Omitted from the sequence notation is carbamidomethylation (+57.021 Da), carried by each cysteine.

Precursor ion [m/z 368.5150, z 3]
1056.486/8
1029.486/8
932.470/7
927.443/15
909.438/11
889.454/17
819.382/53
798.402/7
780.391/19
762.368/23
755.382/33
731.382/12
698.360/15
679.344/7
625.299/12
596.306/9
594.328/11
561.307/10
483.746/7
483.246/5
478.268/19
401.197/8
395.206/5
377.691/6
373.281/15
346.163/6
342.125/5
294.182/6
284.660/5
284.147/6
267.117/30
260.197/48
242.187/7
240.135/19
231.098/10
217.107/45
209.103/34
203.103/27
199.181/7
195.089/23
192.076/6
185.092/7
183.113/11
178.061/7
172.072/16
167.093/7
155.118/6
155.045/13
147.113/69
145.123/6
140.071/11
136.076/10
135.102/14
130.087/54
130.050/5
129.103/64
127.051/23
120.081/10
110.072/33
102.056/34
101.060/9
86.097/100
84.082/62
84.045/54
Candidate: GNIGHM[Oxidation]PSFK
Assignment confidence: 0.99
Alternatives: none
PTMs: oxidation on M6
Molecular formula: C48H74N14O14S
Mass error: +0.2 ppm
Explained intensity: 50%
Bond coverage: 7 of 9
Residues whose order the peaks leave open: G1-N2, P7-S8
Ion assignments: 86.097 = imm(L/I), 147.113 = y1, 129.103 = y1-H2O, 84.082 = imm(K-NH3), 130.087 = y1-NH3, 819.382 = y7, 110.072 = imm(H), 755.382 = y7-CH4SO, 762.368 = y6, 478.268 = y4, 172.072 = b2, 698.360 = y6-CH4SO, 155.045 = b2-NH3, 625.299 = y5, 120.081 = imm(F), 561.307 = y5-CH4SO, 401.197 = y7-H2O^2+, 1029.486 = y9-NH3, 932.470 = y8, 294.182 = y2, 342.125 = internal GHM[Oxidation]

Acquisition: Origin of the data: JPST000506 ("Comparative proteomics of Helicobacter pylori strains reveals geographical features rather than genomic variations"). Protein digestion was performed with trypsin.